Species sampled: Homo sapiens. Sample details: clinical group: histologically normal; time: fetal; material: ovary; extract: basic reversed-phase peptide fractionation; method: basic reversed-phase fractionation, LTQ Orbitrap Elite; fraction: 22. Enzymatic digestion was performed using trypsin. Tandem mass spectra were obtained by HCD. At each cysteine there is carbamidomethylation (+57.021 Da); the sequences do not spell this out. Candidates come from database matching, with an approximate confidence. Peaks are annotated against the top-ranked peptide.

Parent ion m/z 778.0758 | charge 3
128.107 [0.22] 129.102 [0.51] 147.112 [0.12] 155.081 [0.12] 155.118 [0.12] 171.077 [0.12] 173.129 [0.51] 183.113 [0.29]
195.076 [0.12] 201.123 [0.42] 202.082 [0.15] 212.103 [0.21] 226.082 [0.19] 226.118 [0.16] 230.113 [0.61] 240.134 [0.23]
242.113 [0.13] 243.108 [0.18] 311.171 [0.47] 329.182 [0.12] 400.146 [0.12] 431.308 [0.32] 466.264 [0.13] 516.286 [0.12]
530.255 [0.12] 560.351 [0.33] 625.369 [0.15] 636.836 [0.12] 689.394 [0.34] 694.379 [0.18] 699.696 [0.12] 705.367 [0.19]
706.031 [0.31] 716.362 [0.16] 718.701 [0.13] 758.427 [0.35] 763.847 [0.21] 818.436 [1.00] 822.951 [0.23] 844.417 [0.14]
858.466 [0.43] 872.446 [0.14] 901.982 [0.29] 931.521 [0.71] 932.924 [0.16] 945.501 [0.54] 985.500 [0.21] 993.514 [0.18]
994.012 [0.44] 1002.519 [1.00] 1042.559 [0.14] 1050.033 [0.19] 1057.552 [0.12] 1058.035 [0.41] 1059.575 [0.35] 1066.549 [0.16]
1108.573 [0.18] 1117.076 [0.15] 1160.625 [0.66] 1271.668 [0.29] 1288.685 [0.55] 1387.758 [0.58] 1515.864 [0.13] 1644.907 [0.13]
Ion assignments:
mz,ion
147.112,y1
431.308,y3
560.351,y4
689.394,y5
818.436,y6
931.521,y7
466.264,y7++
1059.575,y8
1160.625,y9
1288.685,y10
1387.758,y11
694.379,y11++
758.427,y12++
822.951,y13++
858.466,y14++
901.982,y15++
945.501,y16++
1002.519,y17++
1066.549,y18++
1117.076,y19++
201.123,b2
329.182,b3
530.255,b5
129.102,y1-H2O
1042.559,y8-NH3
1271.668,y10-NH3
993.514,y17-H2O++
994.012,y17-NH3++
1057.552,y18-H2O++
1058.035,y18-NH3++
183.113,b2-H2O
311.171,b3-H2O
173.129,a2
202.082,internal NS
212.103,internal TQ-H2O
230.113,internal TQ
243.108,internal QN
Best candidate: VTQNSSAEKVQTQIEEERKK
Confidence in the match: very high
Also possible: none
Modifications: none
Calculated monoisotopic mass: 2331.2030 Da
Precursor mass error: +1.1 ppm
Share of listed intensity explained: 76%
Cleavages seen: 18 of 19
Source protein: Structural maintenance of chromosomes protein 1B (SMC1B, Q8NDV3)
Protein positions: 878-897
Species: Homo sapiens
Measured neutral mass: 2331.206 Da
Stretches of unproven order: R18-K19